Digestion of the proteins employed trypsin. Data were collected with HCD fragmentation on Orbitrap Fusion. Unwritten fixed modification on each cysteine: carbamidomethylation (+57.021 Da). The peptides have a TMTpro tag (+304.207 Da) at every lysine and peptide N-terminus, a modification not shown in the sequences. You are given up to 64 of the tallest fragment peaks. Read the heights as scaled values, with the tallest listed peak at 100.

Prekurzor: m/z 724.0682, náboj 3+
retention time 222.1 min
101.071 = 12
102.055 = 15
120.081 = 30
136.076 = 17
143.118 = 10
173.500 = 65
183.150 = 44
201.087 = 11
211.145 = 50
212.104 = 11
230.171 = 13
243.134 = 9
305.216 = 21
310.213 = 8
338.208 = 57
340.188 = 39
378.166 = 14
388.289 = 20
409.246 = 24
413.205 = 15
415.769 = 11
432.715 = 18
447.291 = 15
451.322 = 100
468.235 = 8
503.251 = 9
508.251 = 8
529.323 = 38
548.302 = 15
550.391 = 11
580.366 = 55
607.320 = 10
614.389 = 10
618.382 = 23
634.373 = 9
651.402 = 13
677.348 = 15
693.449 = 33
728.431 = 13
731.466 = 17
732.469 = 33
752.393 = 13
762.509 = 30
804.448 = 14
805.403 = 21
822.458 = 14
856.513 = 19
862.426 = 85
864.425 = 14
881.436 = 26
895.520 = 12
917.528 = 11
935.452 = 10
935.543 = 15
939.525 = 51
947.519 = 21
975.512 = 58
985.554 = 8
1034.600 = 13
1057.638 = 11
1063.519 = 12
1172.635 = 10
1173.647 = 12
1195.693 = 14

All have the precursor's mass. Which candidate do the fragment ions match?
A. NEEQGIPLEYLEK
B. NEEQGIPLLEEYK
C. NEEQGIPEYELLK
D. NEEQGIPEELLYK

NEEQGIPLEYLEK, choice A. Count of matched b and y ions: 11 for A, 9 for B, 7 for C and 8 for D.

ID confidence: 0.99
Marked peaks: 451.322: y1; 580.366: y2; 693.449: y3; 856.513: y4; 985.554: y5; 1195.693: y7; 548.302: b2; 677.348: b3; 805.403: b4; 862.426: b5; 975.512: b6; 947.519: a6; 340.188: int(PLE); 503.251: int(PLEY); 101.071: Imm-Q; 102.055: Imm-E; 136.076: Imm-Y; 305.216: tag ion